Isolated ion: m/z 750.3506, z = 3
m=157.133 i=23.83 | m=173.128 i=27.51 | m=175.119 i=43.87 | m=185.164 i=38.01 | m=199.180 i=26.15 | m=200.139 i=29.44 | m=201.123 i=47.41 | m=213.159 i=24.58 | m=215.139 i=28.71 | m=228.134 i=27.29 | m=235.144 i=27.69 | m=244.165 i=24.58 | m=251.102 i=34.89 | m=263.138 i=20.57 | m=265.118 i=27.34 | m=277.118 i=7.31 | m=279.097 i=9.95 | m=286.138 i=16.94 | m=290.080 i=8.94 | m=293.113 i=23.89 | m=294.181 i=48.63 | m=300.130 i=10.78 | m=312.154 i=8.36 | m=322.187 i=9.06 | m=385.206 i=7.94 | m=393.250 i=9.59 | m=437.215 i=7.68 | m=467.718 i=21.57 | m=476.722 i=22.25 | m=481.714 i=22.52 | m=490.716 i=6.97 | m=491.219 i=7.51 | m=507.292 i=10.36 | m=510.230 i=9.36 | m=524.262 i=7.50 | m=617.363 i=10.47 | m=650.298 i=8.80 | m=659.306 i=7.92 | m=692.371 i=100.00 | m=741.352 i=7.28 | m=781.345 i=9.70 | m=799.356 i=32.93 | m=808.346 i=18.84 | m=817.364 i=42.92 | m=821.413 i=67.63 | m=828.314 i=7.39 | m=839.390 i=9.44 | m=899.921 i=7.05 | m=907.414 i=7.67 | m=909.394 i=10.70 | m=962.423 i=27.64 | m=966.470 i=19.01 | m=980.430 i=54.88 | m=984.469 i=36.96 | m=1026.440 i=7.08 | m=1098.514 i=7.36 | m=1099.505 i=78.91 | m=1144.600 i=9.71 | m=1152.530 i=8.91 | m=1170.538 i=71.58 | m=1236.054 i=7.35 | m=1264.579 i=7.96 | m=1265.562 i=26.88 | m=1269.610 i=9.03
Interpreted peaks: 294.181 y2 +FK, 393.250 y3 +V, 507.292 y4 +N, 692.371 y6 +GQ, 821.413 y7 +E, 984.469 y8 +Y, 1099.505 y9 +D, 1170.538 y10 +A, 1269.610 y11 +V, 817.364 b8, 980.430 b9 +Y, 490.716 b9^2+, 1265.562 b12 +VAD, 966.470 y8-H2O, 1152.530 y10-H2O, 799.356 b8-H2O, 962.423 b9-H2O, 481.714 b9-H2O^2+, 235.144 int. YV-CO, 251.102 int. DY-CO, 263.138 int. YV, 265.118 int. TY, 279.097 int. DY, 286.138 int. VAD, 293.113 int. YE, 300.130 int. GQN, 491.219 b9^2+ 13C
Likeliest peptide: ATKQDDGTYVADYEGQNVFK (prob. 99%)
Modifications: none
Share of listed intensity explained: 59%
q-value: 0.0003
Order taken from the database: A1-T8, G15-Q16, F19-K20

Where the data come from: Taxon: Bos taurus. Genome-centric metaproteomics of rumen fluid from lactating dairy cows and goats fed a control hay/concentrate diet or a diet supplemented with corn oil and wheat starch, which lowers methane emission. The study asks what metabolic niches rumen ciliate protozoa occupy relative to bacteria and how diet shifts them; an independent bull feeding dataset was used for validation. Sample details: material: rumen fluid; extract: SDS lysate, in-gel tryptic digest. Digested with trypsin. Analysis was carried out on Q Exactive HF.